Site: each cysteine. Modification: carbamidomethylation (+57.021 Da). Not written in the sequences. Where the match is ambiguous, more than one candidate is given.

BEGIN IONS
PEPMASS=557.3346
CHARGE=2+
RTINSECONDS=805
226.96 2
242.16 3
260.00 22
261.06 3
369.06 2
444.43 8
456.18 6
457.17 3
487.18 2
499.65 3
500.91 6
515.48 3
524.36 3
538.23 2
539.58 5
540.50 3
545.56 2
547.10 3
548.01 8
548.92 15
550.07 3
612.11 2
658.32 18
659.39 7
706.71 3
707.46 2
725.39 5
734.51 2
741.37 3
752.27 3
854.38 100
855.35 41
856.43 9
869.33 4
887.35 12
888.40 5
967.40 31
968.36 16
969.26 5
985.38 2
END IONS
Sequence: LLNDRLEIK, 99%
Theoretical neutral mass: 1112.6554 Da
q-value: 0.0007
Precursor neutral mass: 1112.655 Da
Residues whose order the peaks leave open: N3-D4
Fragment annotation: 260.00 = y2 | 658.32 = y5 | 887.35 = y7 | 500.91 = y8 2+ | 226.96 = b2 | 456.18 = b4 | 612.11 = b5 | 725.39 = b6 | 854.38 = b7 | 967.40 = b8 | 242.16 = y2-H2O | 869.33 = y7-H2O | 707.46 = b6-H2O | 659.39 = y5 13C | 855.35 = b7 13C | 888.40 = y7 13C | 968.36 = b8 13C

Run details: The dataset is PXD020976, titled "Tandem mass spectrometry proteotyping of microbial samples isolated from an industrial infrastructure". Digested with trypsin. MS instrument: LTQ Orbitrap. Expect fragment mass errors of up to 0.5 m/z.